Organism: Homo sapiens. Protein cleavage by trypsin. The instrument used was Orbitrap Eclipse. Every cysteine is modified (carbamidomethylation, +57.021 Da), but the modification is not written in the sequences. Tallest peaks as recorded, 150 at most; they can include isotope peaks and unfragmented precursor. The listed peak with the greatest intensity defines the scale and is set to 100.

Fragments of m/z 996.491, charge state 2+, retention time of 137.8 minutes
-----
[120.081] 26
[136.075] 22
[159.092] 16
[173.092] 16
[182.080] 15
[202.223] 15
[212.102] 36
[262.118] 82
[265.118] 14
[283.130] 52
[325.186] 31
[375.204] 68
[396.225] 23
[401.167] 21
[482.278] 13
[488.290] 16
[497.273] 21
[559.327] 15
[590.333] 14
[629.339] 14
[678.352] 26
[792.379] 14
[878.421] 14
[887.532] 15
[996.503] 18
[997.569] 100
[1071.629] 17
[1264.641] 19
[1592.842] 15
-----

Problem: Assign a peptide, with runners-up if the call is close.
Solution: FNIIASLYDYNPNLATY, 99%

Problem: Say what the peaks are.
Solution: 120.08 imm F | 136.08 imm Y | 173.09 AT internal | 182.08 y1 | 212.10 NP internal | 262.12 b2 | 265.12 y2-H2O | 283.13 y2 | 325.19 PNL internal | 375.20 b3 | 396.23 PNLA internal | 488.29 b4 | 497.27 PNLAT internal | 559.33 b5 | 629.34 b6-NH3 | 678.35 y6 | 792.38 y7

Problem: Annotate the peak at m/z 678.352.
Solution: m/z 678.352 is assigned as y6, that is, the last 6 residues (PNLATY), charge 1+.

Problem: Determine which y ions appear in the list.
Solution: y1, y2, y6 and y7.

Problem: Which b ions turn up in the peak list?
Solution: b2, b3, b4 and b5.